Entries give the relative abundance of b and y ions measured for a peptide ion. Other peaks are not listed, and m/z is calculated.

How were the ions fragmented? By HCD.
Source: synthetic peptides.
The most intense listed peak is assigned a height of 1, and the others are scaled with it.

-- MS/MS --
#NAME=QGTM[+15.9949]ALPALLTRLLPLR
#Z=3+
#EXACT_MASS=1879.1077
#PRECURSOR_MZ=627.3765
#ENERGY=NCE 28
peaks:
631.919 1.00 = y11^2
723.980 0.27 = y13^2
688.461 0.22 = y12^2
797.497 0.06 = y14^2
876.532 0.04 = y16^2
848.021 0.03 = y15^2
175.119 0.02 = y1
186.087 0.02 = b2
583.393 0.02 = y10^2
287.135 0.01 = b3
385.256 0.01 = y3
491.332 0.01 = y8^2

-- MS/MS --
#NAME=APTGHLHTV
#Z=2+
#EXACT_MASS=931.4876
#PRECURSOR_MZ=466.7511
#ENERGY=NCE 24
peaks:
431.233 1.00 = y8^2
408.212 0.42 = b8^2
764.405 0.30 = y7
219.134 0.24 = y2
714.368 0.19 = b7
169.097 0.16 = b2
382.706 0.13 = y7^2
357.688 0.12 = b7^2
663.357 0.12 = y6
356.193 0.08 = y3
270.145 0.06 = b3
464.225 0.06 = b5
469.277 0.05 = y4
577.309 0.05 = b6
606.336 0.05 = y5
861.458 0.04 = y8
327.166 0.03 = b4
303.672 0.01 = y5^2

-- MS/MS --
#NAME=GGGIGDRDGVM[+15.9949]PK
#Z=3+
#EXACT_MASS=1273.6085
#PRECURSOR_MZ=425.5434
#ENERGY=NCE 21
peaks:
495.737 1.00 = y9^2
580.790 0.34 = y11^2
552.279 0.13 = y10^2
115.050 0.05 = b2
172.072 0.03 = b3
285.156 0.03 = b4
467.227 0.03 = y8^2
244.166 0.01 = y2
409.713 0.01 = y7^2
609.301 0.01 = y12^2

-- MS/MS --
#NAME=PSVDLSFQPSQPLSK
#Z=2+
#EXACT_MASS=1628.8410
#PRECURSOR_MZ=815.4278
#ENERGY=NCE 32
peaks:
756.425 1.00 = y7
444.282 0.65 = y4
399.187 0.54 = b4
1118.584 0.44 = y10
1031.552 0.28 = y9
1346.695 0.22 = y12
185.092 0.21 = b2
234.145 0.17 = y2
512.271 0.17 = b5
874.430 0.16 = b8
1231.668 0.14 = y11
884.484 0.12 = y8
599.304 0.09 = b6
1445.763 0.09 = y13
147.113 0.08 = y1
284.160 0.08 = b3
746.372 0.06 = b7
1532.796 0.05 = y14
347.229 0.03 = y3
659.372 0.02 = y6
1396.711 0.02 = b13

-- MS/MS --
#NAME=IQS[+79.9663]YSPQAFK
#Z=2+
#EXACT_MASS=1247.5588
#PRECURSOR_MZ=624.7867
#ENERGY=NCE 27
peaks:
1007.423 1.00 = y8
590.330 0.96 = y5
242.150 0.69 = b2
677.362 0.62 = y6
568.245 0.56 = y9^2
147.113 0.43 = y1
840.425 0.43 = y7
294.181 0.29 = y2
365.218 0.28 = y3
409.148 0.14 = b3
884.355 0.07 = b7

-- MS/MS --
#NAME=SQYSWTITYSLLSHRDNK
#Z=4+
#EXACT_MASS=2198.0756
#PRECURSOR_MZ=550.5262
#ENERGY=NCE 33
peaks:
667.347 1.00 = y11^2
756.375 0.51 = y6
535.291 0.46 = y9^2
616.823 0.45 = y10^2
216.098 0.43 = b2
869.459 0.30 = y7
723.889 0.24 = y12^2
1069.575 0.22 = y9
147.113 0.21 = y1
261.156 0.21 = y2
669.343 0.20 = y5
774.412 0.15 = y13^2
491.775 0.13 = y8^2
435.233 0.08 = y7^2
532.284 0.08 = y4
376.183 0.07 = y3
867.452 0.07 = y14^2
982.543 0.07 = y8
466.193 0.04 = b4
753.320 0.04 = b6
378.691 0.03 = y6^2
1232.638 0.03 = y10
445.233 0.02 = y11^3